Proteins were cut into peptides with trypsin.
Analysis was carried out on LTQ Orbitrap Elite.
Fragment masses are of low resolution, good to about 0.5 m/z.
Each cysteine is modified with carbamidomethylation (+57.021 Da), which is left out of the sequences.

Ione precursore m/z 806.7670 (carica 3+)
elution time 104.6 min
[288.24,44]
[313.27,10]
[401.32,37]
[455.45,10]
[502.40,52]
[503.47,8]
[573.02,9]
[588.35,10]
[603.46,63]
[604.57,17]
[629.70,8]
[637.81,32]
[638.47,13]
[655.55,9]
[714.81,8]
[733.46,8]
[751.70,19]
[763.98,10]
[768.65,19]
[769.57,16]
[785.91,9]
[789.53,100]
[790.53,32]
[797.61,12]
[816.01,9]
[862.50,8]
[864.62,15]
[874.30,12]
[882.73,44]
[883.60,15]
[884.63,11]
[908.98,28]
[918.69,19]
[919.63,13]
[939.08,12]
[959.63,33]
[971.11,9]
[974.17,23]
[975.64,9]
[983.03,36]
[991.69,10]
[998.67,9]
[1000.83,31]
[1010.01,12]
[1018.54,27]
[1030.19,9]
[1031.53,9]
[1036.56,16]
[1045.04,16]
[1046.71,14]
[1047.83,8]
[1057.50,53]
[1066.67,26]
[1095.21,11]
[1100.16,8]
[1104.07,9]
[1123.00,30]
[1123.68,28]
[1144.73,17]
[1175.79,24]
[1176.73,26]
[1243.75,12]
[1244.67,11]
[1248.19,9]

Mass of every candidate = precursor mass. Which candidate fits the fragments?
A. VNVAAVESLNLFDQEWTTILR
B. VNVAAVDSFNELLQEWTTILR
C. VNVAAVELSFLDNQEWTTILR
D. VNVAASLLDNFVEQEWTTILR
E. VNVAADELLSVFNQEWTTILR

D, peptide VNVAASLLDNFVEQEWTTILR. A count of matched b and y ions gives 11 for A, 9 for B, 13 for C, 19 for D and 9 for E.

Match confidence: fairly high
Annotated peaks:
- 288.24: y2
- 401.32: y3
- 502.40: y4
- 603.46: y5
- 789.53: y6
- 918.69: y7
- 1046.71: y8
- 1175.79: y9
- 588.35: y9²⁺
- 637.81: y10²⁺
- 882.73: y14²⁺
- 939.08: y15²⁺
- 313.27: b3
- 455.45: b5
- 655.55: b7
- 1144.73: b11
- 573.02: b11²⁺
- 1243.75: b12
- 629.70: y10-NH3²⁺
- 1000.83: b18-H2O²⁺
- 768.65: y12²⁺ or b8
- 503.47: y4 M+1
- 604.57: y5 M+1
- 790.53: y6 M+1
- 919.63: y7 M+1
- 1047.83: y8 M+1
- 1244.67: b12 M+1